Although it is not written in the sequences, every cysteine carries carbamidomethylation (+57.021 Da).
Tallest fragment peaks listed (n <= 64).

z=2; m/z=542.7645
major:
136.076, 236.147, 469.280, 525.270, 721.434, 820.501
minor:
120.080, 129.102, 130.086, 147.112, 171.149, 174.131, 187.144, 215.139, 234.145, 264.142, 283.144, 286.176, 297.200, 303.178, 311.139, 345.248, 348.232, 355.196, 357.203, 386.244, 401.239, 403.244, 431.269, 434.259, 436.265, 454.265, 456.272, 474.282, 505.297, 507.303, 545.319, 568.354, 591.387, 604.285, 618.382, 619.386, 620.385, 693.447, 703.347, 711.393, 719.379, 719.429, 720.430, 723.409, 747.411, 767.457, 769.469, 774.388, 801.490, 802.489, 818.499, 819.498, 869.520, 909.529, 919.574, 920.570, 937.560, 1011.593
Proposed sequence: FYAVWDQR
Probability correct: 98%
Lower-ranked matches: nothing close
Modified residues: none | Molecular formula: C52H69N13O13 | Mass error: +0.6 ppm | Explained intensity: 18% | Measured neutral mass: 1083.514 Da
Explained peaks: 120.080 -> F immonium, 136.076 -> Y immonium, 283.144 -> a2, 303.178 -> y2, 311.139 -> b2, 604.285 -> y4, 703.347 -> y5, 774.388 -> y6

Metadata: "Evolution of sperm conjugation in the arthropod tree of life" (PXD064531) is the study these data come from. Sample conditions: organism: Cuerna striata; material: spermatostyles (pooled from several males); extract: SDS-PAGE gel slice, in-gel tryptic digest; fraction: gel slice 3. Peptides were produced with trypsin as the protease. Instrument for these spectra: Orbitrap Fusion Lumos.